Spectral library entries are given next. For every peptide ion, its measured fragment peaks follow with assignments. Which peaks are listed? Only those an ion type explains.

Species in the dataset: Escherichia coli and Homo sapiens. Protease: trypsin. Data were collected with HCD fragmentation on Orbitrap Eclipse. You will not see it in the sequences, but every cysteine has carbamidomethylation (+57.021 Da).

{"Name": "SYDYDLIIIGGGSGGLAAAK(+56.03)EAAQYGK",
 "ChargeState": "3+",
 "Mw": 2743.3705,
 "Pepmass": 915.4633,
 "mass_to_charge": [129.102, 136.075, 147.113, 204.134, 223.108, 228.134, 366.130, 367.198, 394.124, 495.256, 566.293, 626.210, 637.331, 739.293, 757.305, 766.373, 852.381, 870.391, 950.494, 983.474, 1021.530, 1022.534, 1042.567, 1092.568, 1153.568, 1163.607],
 "ab": [508, 666, 485, 635, 737, 440, 538, 986, 368, 468, 553, 462, 742, 512, 628, 816, 346, 577, 688, 352, 835, 894, 518, 973, 498, 1000],
 "assignment": ["y1-H2O", "immonium Y", "y1", "y2", "a2", "internal IGG", "b3", "y3", "internal DYD", "y4", "y5", "b5-H2O", "y6", "b6-H2O", "b6", "y7", "b7-H2O", "b7", "y8", "b8", "y9", "y9 isotope", "y22-NH3++", "y10", "b10", "y11"]}
Confidence: highly likely